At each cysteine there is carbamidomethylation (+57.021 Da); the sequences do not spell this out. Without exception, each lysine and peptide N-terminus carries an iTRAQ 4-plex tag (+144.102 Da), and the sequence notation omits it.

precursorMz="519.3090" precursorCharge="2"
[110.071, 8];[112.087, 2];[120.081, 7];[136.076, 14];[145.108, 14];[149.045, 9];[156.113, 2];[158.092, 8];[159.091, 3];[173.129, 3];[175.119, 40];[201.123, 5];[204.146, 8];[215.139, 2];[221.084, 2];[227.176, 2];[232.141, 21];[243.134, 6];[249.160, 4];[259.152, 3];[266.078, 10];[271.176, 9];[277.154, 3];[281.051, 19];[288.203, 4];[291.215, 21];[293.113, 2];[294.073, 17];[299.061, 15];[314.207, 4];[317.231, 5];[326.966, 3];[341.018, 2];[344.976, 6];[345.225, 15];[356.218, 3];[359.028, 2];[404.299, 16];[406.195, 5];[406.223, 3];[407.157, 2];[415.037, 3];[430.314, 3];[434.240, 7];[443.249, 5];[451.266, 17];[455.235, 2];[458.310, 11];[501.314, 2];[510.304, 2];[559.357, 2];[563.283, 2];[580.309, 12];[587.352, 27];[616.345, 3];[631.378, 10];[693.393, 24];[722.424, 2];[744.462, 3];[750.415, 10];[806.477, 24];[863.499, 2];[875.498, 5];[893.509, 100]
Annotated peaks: 175.12 y1 | 587.35 b4 | 693.39 y5 | 806.48 y6 | 232.14 b1 | 451.27 y3 | 345.23 b2 | 136.08 imm. Y | 145.11 tag ion | 580.31 y4 | 458.31 b3 | 750.42 b5 | 271.18 y2-NH3 | 158.09 y1-NH3 | 204.15 a1 | 434.24 y3-NH3 | 243.13 int(LE) | 317.23 a2 | 406.20 int(LEY) | 288.20 y2 | 249.16 int(YL-CO) | 430.31 a3 | 277.15 int(YL) | 356.22 int(ILE) | 293.11 int(EY) | 722.42 a5 | 863.50 b6 | 510.30 precursor-H2O 2+ | 559.36 a4 | 563.28 y4-NH3 | 112.09 imm. R-NH3 | 215.14 int(LE-CO) | 227.18 int(IL)
Top candidate: SILEYLR (confident)
Modified residues: only the fixed ones
Error: -0.4 ppm
Backbone bonds with an ion: 6 of 6
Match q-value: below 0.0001
Protein: Leucine-rich repeat-containing protein 47 (Lrrc47, Q505F5)
Precursor neutral mass: 1036.603 Da
Stretches of unproven order: none

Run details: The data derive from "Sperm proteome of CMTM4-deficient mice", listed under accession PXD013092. Source organism: Mus musculus. Conditions of this sample: material: sperm; itraq mix: Cmtm4 knockout and wild type. Digestion of the proteins employed trypsin. Analysis was carried out on Q Exactive.